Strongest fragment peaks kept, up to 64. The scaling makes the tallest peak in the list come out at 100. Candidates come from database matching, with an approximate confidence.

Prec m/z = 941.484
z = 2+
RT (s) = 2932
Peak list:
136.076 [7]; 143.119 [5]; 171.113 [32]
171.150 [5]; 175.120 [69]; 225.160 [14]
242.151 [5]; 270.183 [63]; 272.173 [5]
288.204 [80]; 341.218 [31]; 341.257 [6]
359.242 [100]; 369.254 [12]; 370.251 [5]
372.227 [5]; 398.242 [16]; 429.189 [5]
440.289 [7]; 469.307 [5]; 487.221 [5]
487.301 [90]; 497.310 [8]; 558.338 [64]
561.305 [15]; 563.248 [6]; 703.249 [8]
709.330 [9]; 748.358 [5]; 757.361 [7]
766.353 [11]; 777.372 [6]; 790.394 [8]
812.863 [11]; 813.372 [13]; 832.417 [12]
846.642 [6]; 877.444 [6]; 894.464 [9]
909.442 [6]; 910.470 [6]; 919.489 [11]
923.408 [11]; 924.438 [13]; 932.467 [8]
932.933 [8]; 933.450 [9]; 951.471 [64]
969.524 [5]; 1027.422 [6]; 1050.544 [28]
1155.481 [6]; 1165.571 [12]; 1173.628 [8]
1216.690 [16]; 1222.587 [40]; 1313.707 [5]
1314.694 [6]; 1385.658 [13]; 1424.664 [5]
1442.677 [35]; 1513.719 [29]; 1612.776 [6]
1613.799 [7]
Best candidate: VAVVAGYGDVGKGC[+47.9847]AQALR (prob. 0.90)
Modifications: trioxidation on C14
Molecular formula: C79H132N24O27S
Backbone bonds with an ion: 16 of 18
From protein: Adenosylhomocysteinase (AHCY, P23526)
Residues: 215-233
Measured neutral mass: 1880.953 Da
Order not fixed by the main ion series: V1-A2, G11-K12
Interpreted peaks: {"359.242": "y3", "487.301": "y4", "288.204": "y2", "175.120": "y1", "951.471": "y9", "558.338": "y5", "270.183": "b3", "1222.587": "y12", "1442.677": "y14", "171.113": "b2", "341.218": "int. AVVA", "1513.719": "y15", "1050.544": "y10", "1385.658": "y13", "369.254": "b4", "832.417": "b9", "1165.571": "y11", "766.353": "y7", "709.330": "y6", "932.467": "prec-H2O 2+", "1173.628": "b13", "497.310": "b6", "136.076": "Imm-Y", "440.289": "b5", "757.361": "y15 2+", "341.257": "a4", "1612.776": "y16", "748.358": "y15-H2O 2+", "143.119": "a2", "1424.664": "y14-H2O"}

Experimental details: In terms of species, the sample is from Homo sapiens. The study asks how tyrosine phosphorylation of RIPK1 regulates TNF-induced cell death and inflammation. For the proteomics part, Flag-tagged human RIPK1 was overexpressed in HEK293T cells and immunoprecipitated to identify associated proteins, including candidate kinases, by LC-MS/MS of excised gel bands. Experimental condition: strain: HEK293T; material: cells; genotype: overexpression of Flag-tagged human RIPK1; treatment: anti-Flag pull-down of Flag-RIPK1; extract: anti-Flag immunoprecipitate, in-gel tryptic digest. Cleaved with trypsin. MS instrument: Orbitrap Fusion | fragmentation: HCD.